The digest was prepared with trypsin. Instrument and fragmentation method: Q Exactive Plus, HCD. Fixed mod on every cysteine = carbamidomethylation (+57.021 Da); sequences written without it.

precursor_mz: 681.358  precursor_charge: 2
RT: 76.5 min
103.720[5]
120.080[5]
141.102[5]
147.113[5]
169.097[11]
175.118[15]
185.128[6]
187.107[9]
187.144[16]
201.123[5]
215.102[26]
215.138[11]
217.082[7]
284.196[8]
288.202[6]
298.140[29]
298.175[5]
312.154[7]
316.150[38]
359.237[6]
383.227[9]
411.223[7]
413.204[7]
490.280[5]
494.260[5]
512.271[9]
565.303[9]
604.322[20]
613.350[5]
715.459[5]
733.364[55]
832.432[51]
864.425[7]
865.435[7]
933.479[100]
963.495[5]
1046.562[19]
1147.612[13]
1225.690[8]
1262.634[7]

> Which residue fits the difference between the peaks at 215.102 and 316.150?
A gap of 101.048 fits threonine (T), residue mass 101.048.

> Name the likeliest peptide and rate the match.
VDTLTVENMALR [99%]

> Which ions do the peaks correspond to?
175.118,y1
185.128,internal AL
187.107,a2
187.144,internal TL-CO
201.123,internal TV
215.102,b2
215.138,internal TL
217.082,internal DT
288.202,y2
298.140,b3-H2O
316.150,b3
359.237,y3
411.223,b4-H2O
490.280,y4
512.271,b5-H2O
565.303,y10-H2O^2
604.322,y5
733.364,y6
832.432,y7
933.479,y8
1046.562,y9
1147.612,y10
1262.634,y11

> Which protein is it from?
BZIP domain-containing protein (AXG93_4170s1230, A0A176VMX5), residues 420 to 431.